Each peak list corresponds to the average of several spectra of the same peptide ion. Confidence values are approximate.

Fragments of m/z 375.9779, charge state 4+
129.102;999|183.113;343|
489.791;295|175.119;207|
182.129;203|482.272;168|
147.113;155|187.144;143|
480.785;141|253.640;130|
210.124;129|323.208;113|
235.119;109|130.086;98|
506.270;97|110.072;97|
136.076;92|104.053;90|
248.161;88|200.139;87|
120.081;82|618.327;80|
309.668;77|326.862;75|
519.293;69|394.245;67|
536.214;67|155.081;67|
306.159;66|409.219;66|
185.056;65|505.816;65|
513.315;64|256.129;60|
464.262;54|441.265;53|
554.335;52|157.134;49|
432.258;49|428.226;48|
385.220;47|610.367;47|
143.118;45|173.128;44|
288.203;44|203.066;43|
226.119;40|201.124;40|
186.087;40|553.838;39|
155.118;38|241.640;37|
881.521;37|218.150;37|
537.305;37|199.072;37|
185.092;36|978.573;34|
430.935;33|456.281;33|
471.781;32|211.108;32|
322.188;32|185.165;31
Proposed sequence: Q[Gln->pyro-Glu]VLAKPGTIKPHTK, probability 99%
Molecular formula: C69H117N19O18
Theoretical neutral mass: 1499.8824 Da
Share of listed intensity explained: 51%
Bonds covered: 9 of 13
Order not shown by the fragments: Q1-V2, L3-A4, G7-I9
Labelled peaks:
147.113 → y1 +K
248.161 → y2 +T
385.220 → y3 +H
482.272 → y4 +P
241.640 → y4++
610.367 → y5 +K
881.521 → y8 +GTI
441.265 → y8++
978.573 → y9 +P
489.791 → y9++
326.862 → y9+++
553.838 → y10++ +K
430.935 → y12+++ +LA
211.108 → b2 +Q[Gln->pyro-Glu]V
129.102 → y1-H2O
130.086 → y1-NH3
464.262 → y4-H2O
432.258 → y8-H2O++
480.785 → y9-H2O++
183.113 → a2
256.129 → internal-PGT
110.072 → immonium H
554.335 → y10++ 13C

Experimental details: The specimen is from Escherichia coli. Fragment ions were generated by HCD.